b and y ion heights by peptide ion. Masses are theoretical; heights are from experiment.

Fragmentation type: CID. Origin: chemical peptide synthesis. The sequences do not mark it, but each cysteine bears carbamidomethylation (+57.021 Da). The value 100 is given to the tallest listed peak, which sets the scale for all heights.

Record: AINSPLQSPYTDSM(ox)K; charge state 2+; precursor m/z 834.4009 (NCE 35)
294.148;0.7 "y2"
299.171;4.4 "b3"
381.180;9.1 "y3"
386.203;10.6 "b4"
429.189;0.5 "y7²⁺"
483.256;1.5 "b5"
496.207;7.9 "y4"
536.734;0.8 "y9²⁺"
593.276;0.9 "y10²⁺"
596.340;9.0 "b6"
597.255;18.7 "y5"
641.803;43.8 "y11²⁺"
685.319;28.4 "y12²⁺"
724.399;32.3 "b7"
742.340;45.9 "y13²⁺"
760.318;3.1 "y6"
798.882;2.3 "y14²⁺"
811.431;26.6 "b8"
857.371;67.0 "y7"
908.484;0.8 "b9"
944.403;100.0 "y8"
1071.547;10.2 "b10"
1072.462;22.7 "y9"
1172.595;6.7 "b11"
1185.546;6.4 "y10"
1282.598;73.6 "y11"
1287.622;8.8 "b12"
1369.630;19.2 "y12"
1374.654;1.4 "b13"
1483.673;3.7 "y13"
1521.689;3.2 "b14"

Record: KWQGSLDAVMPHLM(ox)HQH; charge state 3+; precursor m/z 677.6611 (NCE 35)
211.101;0.1 "y3²⁺"
222.124;0.2 "b3²⁺"
284.135;1.0 "y2"
294.150;0.1 "b5²⁺"
315.182;2.0 "b2"
341.160;0.3 "y5²⁺"
408.206;0.6 "b7²⁺"
409.690;2.8 "y6²⁺"
421.194;2.3 "y3"
443.240;1.6 "b3"
458.216;17.3 "y7²⁺"
493.259;1.0 "b9²⁺"
500.262;0.6 "b4"
523.737;3.2 "y8²⁺"
568.230;3.0 "y4"
573.271;1.0 "y9²⁺"
587.294;1.0 "b5"
607.305;0.6 "b11²⁺"
608.789;13.6 "y10²⁺"
666.303;5.3 "y11²⁺"
681.314;1.6 "y5"
700.378;0.6 "b6"
722.845;0.9 "y12²⁺"
732.377;1.6 "b13²⁺"
766.361;1.7 "y13²⁺"
794.872;11.9 "y14²⁺"
805.895;1.6 "b14²⁺"
815.405;7.7 "b7"
818.373;5.0 "y6"
858.901;5.8 "y15²⁺"
874.424;9.4 "b15²⁺"
886.442;4.9 "b8"
915.425;17.0 "y7"
938.453;23.0 "b16²⁺"
951.941;100.0 "y16²⁺"
985.510;10.4 "b9"
1046.466;3.1 "y8"
1116.551;8.7 "b10"
1145.534;0.6 "y9"
1213.603;0.1 "b11"
1216.571;0.7 "y10"
1331.598;0.1 "y11"
1350.662;0.1 "b12"
1444.682;0.1 "y12"
1463.746;0.1 "b13"
1588.736;0.1 "y14"
1610.782;0.1 "b14"
1747.841;0.1 "b15"

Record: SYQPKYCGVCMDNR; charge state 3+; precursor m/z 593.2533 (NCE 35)
175.119;1.1 "y1"
202.598;0.3 "y3²⁺"
251.103;10.5 "b2"
268.118;1.0 "y4²⁺"
289.162;4.8 "y2"
348.134;8.5 "y5²⁺"
379.161;7.2 "b3"
384.190;1.0 "b6²⁺"
397.668;2.9 "y6²⁺"
404.189;6.6 "y3"
426.179;1.8 "y7²⁺"
464.205;4.0 "b7²⁺"
476.214;1.9 "b4"
492.716;4.6 "b8²⁺"
506.194;2.9 "y8²⁺"
535.229;13.4 "y4"
542.250;22.5 "b9²⁺"
587.726;4.6 "y9²⁺"
604.309;1.2 "b5"
622.265;5.1 "b10²⁺"
651.773;4.1 "y10²⁺"
687.786;2.7 "b11²⁺"
695.260;30.7 "y5"
700.299;100.0 "y11²⁺"
745.299;2.8 "b12²⁺"
764.329;38.8 "y12²⁺"
767.372;3.2 "b6"
794.328;2.3 "y6"
802.321;1.3 "b13²⁺"
845.860;0.8 "y13²⁺"
851.350;2.2 "y7"
927.403;1.4 "b7"
984.424;1.9 "b8"
1011.380;1.2 "y8"
1083.493;3.9 "b9"
1174.444;0.1 "y9"
1243.523;0.1 "b10"

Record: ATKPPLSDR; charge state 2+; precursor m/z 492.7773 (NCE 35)
173.092;0.6 "b2"
175.119;4.9 "y1"
248.150;0.2 "b5²⁺"
290.146;0.1 "y2"
294.161;1.2 "y5²⁺"
301.187;4.0 "b3"
342.687;19.3 "y6²⁺"
348.208;0.2 "b7²⁺"
377.178;1.3 "y3"
398.240;5.2 "b4"
405.721;0.6 "b8²⁺"
406.735;30.8 "y7²⁺"
457.259;2.8 "y8²⁺"
587.315;7.5 "y5"
608.377;1.0 "b6"
684.367;100.0 "y6"
695.409;0.4 "b7"
810.436;3.9 "b8"
812.462;1.9 "y7"
913.510;0.1 "y8"

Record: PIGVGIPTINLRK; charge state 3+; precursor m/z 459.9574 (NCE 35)
147.113;0.2 "y1"
208.653;0.1 "y3²⁺"
211.144;6.2 "b2"
265.674;0.4 "y4²⁺"
268.166;1.4 "b3"
303.214;0.3 "y2"
322.216;0.7 "y5²⁺"
367.234;2.2 "b4"
372.740;0.1 "y6²⁺"
416.298;1.1 "y3"
421.266;19.6 "y7²⁺"
424.255;1.9 "b5"
477.808;0.7 "y8²⁺"
506.319;5.4 "y9²⁺"
530.341;3.8 "y4"
537.340;4.8 "b6"
555.853;1.8 "y10²⁺"
584.364;100.0 "y11²⁺"
616.380;1.4 "b12²⁺"
634.392;0.5 "b7"
640.906;12.3 "y12²⁺"
643.425;1.8 "y5"
735.440;0.9 "b8"
744.473;1.1 "y6"
841.525;10.7 "y7"
848.524;0.1 "b9"
954.609;0.1 "y8"
962.567;0.1 "b10"
1011.631;0.2 "y9"

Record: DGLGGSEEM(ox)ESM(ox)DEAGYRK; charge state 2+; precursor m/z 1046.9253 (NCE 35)
303.214;2.6 "y2"
343.161;1.1 "b4"
466.277;3.7 "y3"
523.299;7.8 "y4"
594.336;6.0 "y5"
616.257;5.6 "b7"
674.779;0.7 "y11²⁺"
723.378;33.7 "y6"
739.300;3.4 "y12²⁺"
745.300;4.9 "b8"
803.822;4.8 "y13²⁺"
838.405;10.5 "y7"
847.338;1.8 "y14²⁺"
875.848;1.0 "y15²⁺"
892.335;2.8 "b9"
904.359;17.2 "y16²⁺"
985.441;9.8 "y8"
989.412;100.0 "y18²⁺"
1021.378;4.2 "b10"
1072.473;15.0 "y9"
1201.515;3.1 "y10"
1255.445;8.7 "b12"
1348.551;8.4 "y11"
1370.472;19.9 "b13"
1499.515;3.0 "b14"
1606.636;1.3 "y13"
1627.573;0.6 "b16"
1946.738;0.6 "b18"

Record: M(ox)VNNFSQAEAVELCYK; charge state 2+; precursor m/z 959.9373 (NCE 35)
310.176;4.0 "y2"
361.154;1.5 "b3"
470.207;26.8 "y3"
475.197;6.5 "b4"
506.244;1.0 "y8²⁺"
583.291;34.5 "y4"
622.265;45.0 "b5"
649.308;1.2 "y11²⁺"
709.297;5.0 "b6"
712.333;100.0 "y5"
779.864;1.2 "y13²⁺"
811.402;32.9 "y6"
836.885;11.6 "y14²⁺"
837.356;19.7 "b7"
882.439;39.8 "y7"
908.393;11.6 "b8"
1011.482;31.6 "y8"
1037.436;11.2 "b9"
1082.519;41.9 "y9"
1108.473;12.4 "b10"
1207.541;41.8 "b11"
1210.577;21.3 "y10"
1297.609;87.0 "y11"
1336.584;17.8 "b12"
1444.678;18.3 "y12"
1449.668;16.5 "b13"
1558.721;9.6 "y13"
1609.698;7.8 "b14"
1672.764;13.5 "y14"
1771.832;1.5 "y15"
1772.762;11.1 "b15"

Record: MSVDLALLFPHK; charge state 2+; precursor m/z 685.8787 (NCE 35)
219.080;1.2 "b2"
284.172;14.7 "y2"
318.148;1.0 "b3"
381.224;38.4 "y3"
413.253;2.2 "y7²⁺"
433.175;6.4 "b4"
527.308;5.7 "y9²⁺"
528.293;100.0 "y4"
546.259;5.0 "b5"
576.842;17.6 "y10²⁺"
617.296;7.6 "b6"
620.358;8.5 "y11²⁺"
641.377;40.8 "y5"
730.380;11.0 "b7"
754.461;43.1 "y6"
825.498;70.0 "y7"
843.464;21.3 "b8"
938.582;13.0 "y8"
990.533;11.8 "b9"
1053.609;16.1 "y9"
1087.586;1.0 "b10"
1152.678;5.3 "y10"
1224.645;13.7 "b11"
1239.710;3.4 "y11"

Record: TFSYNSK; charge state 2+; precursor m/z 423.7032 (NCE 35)
147.113;8.7 "y1"
234.145;0.6 "y2"
249.123;41.9 "b2"
336.155;1.6 "b3"
348.188;0.2 "y3"
373.179;2.4 "y6²⁺"
499.219;0.3 "b4"
511.251;4.3 "y4"
598.283;100.0 "y5"
613.262;0.4 "b5"
700.294;1.2 "b6"
745.352;1.7 "y6"

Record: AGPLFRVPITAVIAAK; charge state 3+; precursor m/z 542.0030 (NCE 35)
218.150;2.1 "y2"
226.119;12.7 "b3"
251.173;0.6 "y5²⁺"
286.692;2.4 "y6²⁺"
289.187;4.6 "y3"
321.690;6.8 "b6²⁺"
337.216;10.8 "y7²⁺"
339.203;12.0 "b4"
371.224;17.7 "b7²⁺"
402.271;25.5 "y4"
419.750;26.3 "b8²⁺"
442.284;52.5 "y9²⁺"
476.292;49.2 "b9²⁺"
486.271;33.5 "b5"
491.818;5.6 "y10²⁺"
501.340;30.7 "y5"
526.816;25.9 "b10²⁺"
562.335;28.4 "b11²⁺"
569.869;40.1 "y11²⁺"
572.377;22.8 "y6"
611.869;18.8 "b12²⁺"
642.372;13.8 "b6"
643.403;100.0 "y12²⁺"
668.411;6.8 "b13²⁺"
673.424;69.2 "y7"
703.930;6.5 "b14²⁺"
739.448;9.1 "b15²⁺"
741.441;43.8 "b7"
748.472;55.9 "y14²⁺"
776.982;10.1 "y15²⁺"
786.508;11.3 "y8"
838.493;1.0 "b8"
883.561;26.0 "y9"
951.577;9.2 "b9"
982.630;1.0 "y10"
1052.625;1.4 "b10"
1123.662;0.9 "b11"
1138.731;9.8 "y11"

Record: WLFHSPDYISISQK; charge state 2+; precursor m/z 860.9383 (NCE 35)
275.171;2.1 "y2"
300.171;7.2 "b2"
362.203;14.0 "y3"
442.208;0.9 "b7²⁺"
447.239;5.9 "b3"
475.287;9.1 "y4"
477.251;3.6 "y8²⁺"
562.320;23.2 "y5"
569.293;2.4 "y10²⁺"
580.282;8.3 "b9²⁺"
584.298;27.1 "b4"
637.822;27.4 "y11²⁺"
671.330;53.8 "b5"
675.404;20.8 "y6"
680.340;9.5 "b11²⁺"
711.357;67.1 "y12²⁺"
768.383;40.4 "b6"
787.886;15.8 "b13²⁺"
838.467;84.8 "y7"
883.410;11.0 "b7"
953.494;7.9 "y8"
1046.473;15.2 "b8"
1050.547;100.0 "y9"
1137.579;85.1 "y10"
1159.557;27.2 "b9"
1246.589;4.7 "b10"
1274.638;34.4 "y11"
1359.673;17.3 "b11"
1421.706;7.8 "y12"
1446.705;5.3 "b12"
1534.790;0.8 "y13"
1574.764;7.9 "b13"

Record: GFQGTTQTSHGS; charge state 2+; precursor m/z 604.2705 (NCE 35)
205.097;9.5 "b2"
300.130;6.4 "y3"
333.156;14.9 "b3"
359.162;0.7 "y7²⁺"
387.162;14.0 "y4"
390.177;8.2 "b4"
409.686;0.3 "y8²⁺"
438.196;0.2 "y9²⁺"
488.210;25.8 "y5"
491.225;13.6 "b5"
502.226;100.0 "y10²⁺"
523.239;7.6 "b10²⁺"
551.749;14.1 "b11²⁺"
592.273;11.1 "b6"
616.269;12.9 "y6"
717.316;38.5 "y7"
720.331;14.1 "b7"
818.364;20.5 "y8"
821.379;11.3 "b8"
875.385;97.2 "y9"
908.411;6.8 "b9"
1003.444;9.7 "y10"
1045.470;1.1 "b10"
1102.491;0.1 "b11"